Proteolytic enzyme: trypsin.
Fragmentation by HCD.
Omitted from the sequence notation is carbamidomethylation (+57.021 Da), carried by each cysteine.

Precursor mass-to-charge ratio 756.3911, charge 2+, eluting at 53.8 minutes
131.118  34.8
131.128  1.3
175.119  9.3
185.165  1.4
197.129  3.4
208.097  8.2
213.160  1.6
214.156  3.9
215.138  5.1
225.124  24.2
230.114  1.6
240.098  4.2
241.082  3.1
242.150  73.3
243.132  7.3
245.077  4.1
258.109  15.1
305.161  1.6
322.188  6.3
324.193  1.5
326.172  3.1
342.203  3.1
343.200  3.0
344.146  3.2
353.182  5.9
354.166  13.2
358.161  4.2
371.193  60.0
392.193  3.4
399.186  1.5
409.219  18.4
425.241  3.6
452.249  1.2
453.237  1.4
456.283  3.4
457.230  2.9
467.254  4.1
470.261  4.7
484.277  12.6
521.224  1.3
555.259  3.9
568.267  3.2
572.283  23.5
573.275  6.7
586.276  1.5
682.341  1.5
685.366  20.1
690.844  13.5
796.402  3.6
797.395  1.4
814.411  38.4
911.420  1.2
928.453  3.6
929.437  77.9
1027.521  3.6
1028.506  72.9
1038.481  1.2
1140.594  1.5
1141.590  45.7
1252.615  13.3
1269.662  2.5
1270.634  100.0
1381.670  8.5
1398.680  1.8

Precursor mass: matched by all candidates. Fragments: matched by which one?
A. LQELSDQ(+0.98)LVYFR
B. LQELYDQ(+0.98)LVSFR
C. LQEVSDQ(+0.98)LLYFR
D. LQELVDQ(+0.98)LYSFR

LQELVDQ(+0.98)LYSFR, option D. In terms of matched b and y ions, the counts are 11 for A, 10 for B, 9 for C and 14 for D.

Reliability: 99%
Fragment annotation: 175.119 is y1, 322.188 is y2, 409.219 is y3, 572.283 is y4, 685.366 is y5, 814.411 is y6, 929.437 is y7, 1028.506 is y8, 1141.590 is y9, 1270.634 is y10, 1398.680 is y11, 242.150 is b2, 371.193 is b3, 484.277 is b4, 305.161 is y2-NH3, 392.193 is y3-NH3, 555.259 is y4-NH3, 796.402 is y6-H2O, 911.420 is y7-H2O, 1252.615 is y10-H2O, 1381.670 is y11-NH3, 690.844 is y11-H2O^2+, 225.124 is b2-NH3, 353.182 is b3-H2O, 354.166 is b3-NH3, 467.254 is b4-NH3, 214.156 is a2, 343.200 is a3, 456.283 is a4, 185.165 is int. LV-CO, 213.160 is int. LV, 215.138 is int. EL-CO, 230.114 is int. QE-CO, 240.098 is int. QE-H2O, 243.132 is int. EL, 245.077 is int. DQ(+0.98), 258.109 is int. QE, 324.193 is int. ELV-H2O, 342.203 is int. ELV, 344.146 is int. VDQ(+0.98), 358.161 is int. DQ(+0.98)L, 457.230 is int. ELVD, 470.261 is int. QELV, 521.224 is int. DQ(+0.98)LY